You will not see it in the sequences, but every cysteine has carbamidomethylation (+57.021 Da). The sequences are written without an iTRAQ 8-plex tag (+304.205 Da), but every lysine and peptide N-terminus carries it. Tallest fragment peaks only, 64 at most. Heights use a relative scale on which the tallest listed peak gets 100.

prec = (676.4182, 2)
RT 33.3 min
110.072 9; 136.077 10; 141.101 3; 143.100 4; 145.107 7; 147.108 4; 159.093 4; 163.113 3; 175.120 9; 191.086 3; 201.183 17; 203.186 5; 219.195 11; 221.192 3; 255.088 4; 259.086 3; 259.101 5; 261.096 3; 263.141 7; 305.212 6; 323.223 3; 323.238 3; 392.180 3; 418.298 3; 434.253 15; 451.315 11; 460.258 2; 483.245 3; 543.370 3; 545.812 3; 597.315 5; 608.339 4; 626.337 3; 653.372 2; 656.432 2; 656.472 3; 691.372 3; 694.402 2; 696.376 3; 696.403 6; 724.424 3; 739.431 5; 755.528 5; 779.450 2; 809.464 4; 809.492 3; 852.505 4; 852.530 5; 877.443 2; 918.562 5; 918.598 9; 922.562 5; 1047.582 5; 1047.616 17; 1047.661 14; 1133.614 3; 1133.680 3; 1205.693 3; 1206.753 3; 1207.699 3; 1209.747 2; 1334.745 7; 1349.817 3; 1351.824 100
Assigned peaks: imm Y at 136.077, y1+ at 175.120, tag ion at 305.212, b1+ at 434.253, y5+ at 543.370, b2+ at 597.315, y6+ at 656.432, b3+ at 696.376, y7+ at 755.528, b4+ at 809.464, y8+ at 918.562, b5+ at 922.562, precursor+ at 1351.824
Leading candidate: EYVILLAAR
Certainty: 99%
Competing matches: -
Intensity explained: 41% | Cleavages seen: 6 of 8 | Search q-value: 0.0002 | Residues whose order the peaks leave open: L6-A8

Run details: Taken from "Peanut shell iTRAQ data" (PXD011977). The analysed material came from Arachis hypogaea. Conditions of this sample: run type: fraction series; material: shell; extract: high-pH reversed-phase peptide fraction; itraq channels: mixed treatment conditions. The peptides result from digestion with trypsin. Measured on TripleTOF 5600.